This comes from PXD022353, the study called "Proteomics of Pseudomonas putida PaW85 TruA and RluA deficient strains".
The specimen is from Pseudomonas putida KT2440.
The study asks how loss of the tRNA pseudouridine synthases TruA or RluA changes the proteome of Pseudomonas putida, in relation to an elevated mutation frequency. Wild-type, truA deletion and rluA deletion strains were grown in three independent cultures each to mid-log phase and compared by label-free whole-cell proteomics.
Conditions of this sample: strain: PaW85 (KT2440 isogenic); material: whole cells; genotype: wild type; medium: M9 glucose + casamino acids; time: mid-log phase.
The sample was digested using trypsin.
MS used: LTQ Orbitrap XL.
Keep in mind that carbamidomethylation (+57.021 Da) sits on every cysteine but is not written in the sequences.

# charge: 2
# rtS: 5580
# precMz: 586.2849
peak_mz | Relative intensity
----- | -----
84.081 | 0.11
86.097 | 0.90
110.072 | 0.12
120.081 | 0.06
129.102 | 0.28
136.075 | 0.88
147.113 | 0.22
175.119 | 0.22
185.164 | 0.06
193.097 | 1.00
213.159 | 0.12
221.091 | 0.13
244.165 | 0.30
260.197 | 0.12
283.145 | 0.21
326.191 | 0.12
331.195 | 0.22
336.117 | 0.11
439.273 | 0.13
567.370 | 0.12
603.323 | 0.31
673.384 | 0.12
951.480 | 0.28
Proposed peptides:
#1 GYDYQTLSPK (high)
Mods: none
Monoisotopic mass: 1170.5557 Da
Mass error: -0.4 ppm
Bond coverage: 6 of 9
Protein: Translocation and assembly module subunit TamA (PP_2892, Q88IV7)
Protein's organism: Pseudomonas putida
Order not shown by the fragments: G1-Y2, Q5-L7
Assigned peaks: {"193.10": "a2", "86.10": "immonium L/I", "136.08": "immonium Y", "244.17": "y2", "951.48": "y8", "129.10": "y1-H2O", "147.11": "y1", "331.20": "y3", "221.09": "b2", "673.38": "y6", "84.08": "immonium K-NH3", "336.12": "b3"}